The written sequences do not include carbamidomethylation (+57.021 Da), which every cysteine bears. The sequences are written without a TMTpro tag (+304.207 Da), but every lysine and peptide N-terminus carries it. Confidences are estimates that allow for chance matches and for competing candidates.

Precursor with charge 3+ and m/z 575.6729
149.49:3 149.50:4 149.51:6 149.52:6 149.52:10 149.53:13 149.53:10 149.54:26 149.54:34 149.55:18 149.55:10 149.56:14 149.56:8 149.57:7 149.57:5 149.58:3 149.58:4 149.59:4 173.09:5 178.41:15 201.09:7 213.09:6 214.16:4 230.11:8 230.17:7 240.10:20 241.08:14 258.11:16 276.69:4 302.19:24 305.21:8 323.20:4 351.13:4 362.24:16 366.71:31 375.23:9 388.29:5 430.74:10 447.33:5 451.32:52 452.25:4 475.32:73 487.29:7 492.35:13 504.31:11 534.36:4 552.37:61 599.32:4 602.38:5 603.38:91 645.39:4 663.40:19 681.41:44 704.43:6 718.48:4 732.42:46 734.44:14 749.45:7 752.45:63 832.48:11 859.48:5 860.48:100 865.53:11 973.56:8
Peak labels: 451.32 = y1 +K | 552.37 = y2 +T | 276.69 = y2++ | 681.41 = y3 +E | 752.45 = y4 +A | 865.53 = y5 +I | 362.24 = b1 +G | 475.32 = b2 +L | 603.38 = b3 +Q | 732.42 = b4 +E | 860.48 = b5 +Q | 973.56 = b6 +I | 534.36 = y2-H2O | 663.40 = y3-H2O | 734.44 = y4-H2O | 447.33 = a2 | 704.43 = a4 | 832.48 = a5 | 173.09 = internal-AE-CO | 201.09 = internal-AE | 230.11 = internal-QE-CO | 240.10 = internal-QE-H2O | 258.11 = internal-QE | 305.21 = tag ion
Best candidate: GLQEQIAETK
Match confidence: 0.99
Modifications: only the fixed ones | Calculated mass: 1723.9965 Da | Precursor error: +0.2 ppm | Share of listed intensity explained: 64% | From protein: GRIP and coiled-coil domain-containing protein 1 (GCC1, Q96CN9) | Protein positions: 217-226 | Taxon: Homo sapiens

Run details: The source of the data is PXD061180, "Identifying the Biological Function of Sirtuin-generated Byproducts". Sample species: Homo sapiens. Experimental condition: strain: HCT116; material: cell lysate; extract: soluble fraction after 48-58 °C heat gradient; multiplexed treatments: water control, O-acetyl-ADP-ribose, ADP-ribose, nicotinamide, NAD, AMP (1 mM each). Protease for the digest: trypsin. These are HCD spectra acquired on Orbitrap Fusion Lumos.